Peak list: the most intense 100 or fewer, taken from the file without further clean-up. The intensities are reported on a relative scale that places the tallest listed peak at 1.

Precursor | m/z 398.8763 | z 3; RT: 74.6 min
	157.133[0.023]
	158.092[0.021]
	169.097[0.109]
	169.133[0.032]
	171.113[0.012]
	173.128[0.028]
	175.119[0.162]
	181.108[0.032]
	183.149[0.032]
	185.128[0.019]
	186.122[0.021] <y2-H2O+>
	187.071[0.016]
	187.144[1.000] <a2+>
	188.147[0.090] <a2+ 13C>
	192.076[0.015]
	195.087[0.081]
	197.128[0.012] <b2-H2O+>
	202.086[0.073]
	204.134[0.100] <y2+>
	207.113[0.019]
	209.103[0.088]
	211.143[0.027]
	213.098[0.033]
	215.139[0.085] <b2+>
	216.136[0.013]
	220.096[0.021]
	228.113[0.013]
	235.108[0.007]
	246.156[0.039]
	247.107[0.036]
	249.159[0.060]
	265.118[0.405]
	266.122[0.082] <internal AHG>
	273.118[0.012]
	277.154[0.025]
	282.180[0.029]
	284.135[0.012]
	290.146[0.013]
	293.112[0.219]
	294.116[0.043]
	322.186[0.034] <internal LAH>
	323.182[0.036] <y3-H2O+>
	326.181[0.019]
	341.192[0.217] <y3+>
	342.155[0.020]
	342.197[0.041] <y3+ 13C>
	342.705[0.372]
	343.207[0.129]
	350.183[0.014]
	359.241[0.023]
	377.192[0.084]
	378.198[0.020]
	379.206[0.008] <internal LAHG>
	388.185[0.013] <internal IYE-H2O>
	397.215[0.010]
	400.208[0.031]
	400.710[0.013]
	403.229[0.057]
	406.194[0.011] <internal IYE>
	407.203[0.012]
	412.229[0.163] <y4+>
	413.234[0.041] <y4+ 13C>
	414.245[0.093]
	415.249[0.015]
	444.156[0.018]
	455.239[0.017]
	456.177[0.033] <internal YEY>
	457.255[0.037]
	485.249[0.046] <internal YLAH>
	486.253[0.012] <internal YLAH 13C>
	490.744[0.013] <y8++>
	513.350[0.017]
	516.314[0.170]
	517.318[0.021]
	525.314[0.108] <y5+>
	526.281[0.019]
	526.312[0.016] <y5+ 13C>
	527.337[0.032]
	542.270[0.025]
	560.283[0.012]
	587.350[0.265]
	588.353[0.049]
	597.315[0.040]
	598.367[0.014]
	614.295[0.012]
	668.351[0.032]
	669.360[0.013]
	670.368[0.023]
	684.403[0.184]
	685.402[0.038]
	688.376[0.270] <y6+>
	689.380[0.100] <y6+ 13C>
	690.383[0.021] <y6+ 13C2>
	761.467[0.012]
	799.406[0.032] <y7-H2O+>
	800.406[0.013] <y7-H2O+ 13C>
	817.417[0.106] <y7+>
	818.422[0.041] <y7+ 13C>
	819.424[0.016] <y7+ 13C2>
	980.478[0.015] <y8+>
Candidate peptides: {"TIYEYLAHGK": "firm, 99%"}
Elemental formula: C56H83N13O16
Error: -0.8 ppm
Explained intensity: 43%
Backbone bonds with an ion: 7 of 9
From protein: Uncharacterized protein (SPOA0123, Q5LLA3)
Location: 926-935
Protein's organism: Ruegeria pomeroyi
Looks chimeric with: IPALLDR [z=2] - y1+ 175.119, b2+ 211.143, b3+ 282.180, y2+ 290.146, y3+ 403.229, y4+ 516.314, y5+ 587.350, y6+ 684.403

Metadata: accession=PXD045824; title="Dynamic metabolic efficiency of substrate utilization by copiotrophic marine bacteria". The study covers Alteromonas macleodii and Ruegeria pomeroyi DSS-3. Experimental condition: strain: DSS-3; material: cells; medium: acetate. Enzyme used for proteolysis: trypsin. Which instrument? Orbitrap Fusion.